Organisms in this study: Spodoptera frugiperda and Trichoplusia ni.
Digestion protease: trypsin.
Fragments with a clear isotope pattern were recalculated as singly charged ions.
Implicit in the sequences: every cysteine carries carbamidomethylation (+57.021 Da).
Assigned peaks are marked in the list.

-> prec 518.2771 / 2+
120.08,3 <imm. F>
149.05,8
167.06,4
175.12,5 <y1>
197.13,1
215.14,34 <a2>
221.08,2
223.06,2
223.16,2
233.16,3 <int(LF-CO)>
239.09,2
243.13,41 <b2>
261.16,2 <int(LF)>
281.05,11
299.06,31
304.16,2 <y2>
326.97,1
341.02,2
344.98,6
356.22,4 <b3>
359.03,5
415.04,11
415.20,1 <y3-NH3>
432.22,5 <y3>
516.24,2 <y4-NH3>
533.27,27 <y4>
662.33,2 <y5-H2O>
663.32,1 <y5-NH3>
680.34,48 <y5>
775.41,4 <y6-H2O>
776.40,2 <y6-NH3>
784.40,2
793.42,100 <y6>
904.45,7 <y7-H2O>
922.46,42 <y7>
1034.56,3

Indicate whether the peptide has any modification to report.
No, none to report.

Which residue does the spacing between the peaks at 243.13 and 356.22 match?
The gap comes to 113.09. The residue that fits is leucine or isoleucine (L/I), residue mass 113.08.

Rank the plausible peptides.
* IELFTQER | 99%

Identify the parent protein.
Protein lava lamp-like (LOC118263635, A0A9R0CWJ0, Spodoptera frugiperda), residues 834 to 841 (other genes whose proteins hold it: 2).